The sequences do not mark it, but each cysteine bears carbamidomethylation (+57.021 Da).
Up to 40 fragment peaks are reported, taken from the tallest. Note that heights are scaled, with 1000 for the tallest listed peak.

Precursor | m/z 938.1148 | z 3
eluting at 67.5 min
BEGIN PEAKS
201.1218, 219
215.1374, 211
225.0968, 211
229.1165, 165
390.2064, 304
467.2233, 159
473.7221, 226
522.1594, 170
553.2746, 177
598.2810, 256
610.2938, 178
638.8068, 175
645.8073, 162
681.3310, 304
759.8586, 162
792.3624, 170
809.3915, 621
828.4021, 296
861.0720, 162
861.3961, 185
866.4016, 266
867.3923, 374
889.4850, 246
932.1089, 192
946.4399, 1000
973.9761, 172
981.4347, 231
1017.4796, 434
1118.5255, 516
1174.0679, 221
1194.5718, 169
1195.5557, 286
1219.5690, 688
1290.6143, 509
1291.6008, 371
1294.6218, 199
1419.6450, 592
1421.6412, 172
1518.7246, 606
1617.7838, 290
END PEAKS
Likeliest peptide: TLNHGDDISLQ(+0.98)VVEATTAHQQYGTGR, low / TLN(+0.98)HGDDISLQVVEATTAHQQYGTGR, low
Too few site-determining ions to place the modification firmly.
Protein: Uncharacterized protein (NITMOv2_1768, A0A0K2GB67); Position in protein: 120-145; Measured neutral mass: 2811.323 Da
Interpreted peaks, assuming the first:
internal IS: 201.1218
b2: 215.1374
internal DI: 229.1165
y4: 390.2064
y8++: 473.7221
y5: 553.2746
b11++: 598.2810
y11++: 610.2938
b12-H2O++: 638.8068
y12++: 645.8073
y6: 681.3310
y14++: 759.8586
y7-NH3: 792.3624
y7: 809.3915
b8: 866.4016
prec-H2O+++: 932.1089
y8: 946.4399
y18++: 973.9761
y9: 1017.4796
y10: 1118.5255
y22++: 1174.0679
b11: 1195.5557
y11: 1219.5690
y12: 1290.6143
b12: 1294.6218
y13: 1419.6450
y14: 1518.7246
y15: 1617.7838

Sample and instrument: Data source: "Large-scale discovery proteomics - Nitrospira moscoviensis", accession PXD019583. Taxonomy: Nitrospira moscoviensis. Sample details: run type: fraction series; strain: M-1; genome: NZ_CP011801.1; material: cells; medium: NOB mineral salts medium with nitrite; setting: membrane bioreactor, steady state; extract: soluble protein fraction, high pH reversed-phase fractionated; fraction: high pH fraction 4. Enzyme: trypsin. Instrument for these spectra: Q Exactive.